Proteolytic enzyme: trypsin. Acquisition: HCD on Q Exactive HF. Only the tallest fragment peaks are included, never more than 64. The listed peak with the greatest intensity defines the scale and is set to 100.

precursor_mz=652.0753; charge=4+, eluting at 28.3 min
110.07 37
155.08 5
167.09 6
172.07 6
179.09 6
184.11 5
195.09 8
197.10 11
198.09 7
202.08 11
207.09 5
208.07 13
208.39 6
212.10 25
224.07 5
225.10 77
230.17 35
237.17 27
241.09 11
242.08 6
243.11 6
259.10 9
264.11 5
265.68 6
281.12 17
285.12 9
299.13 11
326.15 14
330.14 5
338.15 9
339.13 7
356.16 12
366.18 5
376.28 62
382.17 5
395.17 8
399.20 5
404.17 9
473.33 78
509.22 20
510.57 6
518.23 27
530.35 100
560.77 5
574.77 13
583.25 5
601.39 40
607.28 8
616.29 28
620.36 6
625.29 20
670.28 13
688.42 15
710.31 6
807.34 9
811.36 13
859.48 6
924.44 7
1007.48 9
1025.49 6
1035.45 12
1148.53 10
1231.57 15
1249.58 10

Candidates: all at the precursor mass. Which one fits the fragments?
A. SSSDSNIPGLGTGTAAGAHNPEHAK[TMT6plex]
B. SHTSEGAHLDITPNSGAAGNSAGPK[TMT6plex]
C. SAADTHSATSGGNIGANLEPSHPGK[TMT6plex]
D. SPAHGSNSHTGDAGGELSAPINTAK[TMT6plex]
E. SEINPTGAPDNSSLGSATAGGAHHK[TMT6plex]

B; SHTSEGAHLDITPNSGAAGNSAGPK[TMT6plex].

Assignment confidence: 99%
Ions assigned:
110.07,imm. H
155.08,internal GP
172.07,internal GN
184.11,internal PN-CO
197.10,a2+
198.09,b4-H2O++
202.08,internal NS
207.09,b2-H2O+
212.10,internal PN
225.10,b2+
230.17,tag ion
237.17,y2++
241.09,internal NSG-H2O
243.11,internal AGN
259.10,internal NSG
265.68,y3++
281.12,internal PNS-H2O
299.13,internal PNS
326.15,b3+
330.14,internal NSGA
356.16,internal PNSG
366.18,internal HLD
376.28,y1+
395.17,b4-H2O+
404.17,b8++
473.33,y2+
509.22,b10-H2O++
518.23,b10++
530.35,y3+
574.77,b11++
601.39,y4+
616.29,b12-H2O++
625.29,b12++
670.28,b7+
688.42,y5+
807.34,b8+
859.48,y7+
1035.45,b10+
1148.53,b11+
1231.57,b12-H2O+
1249.58,b12+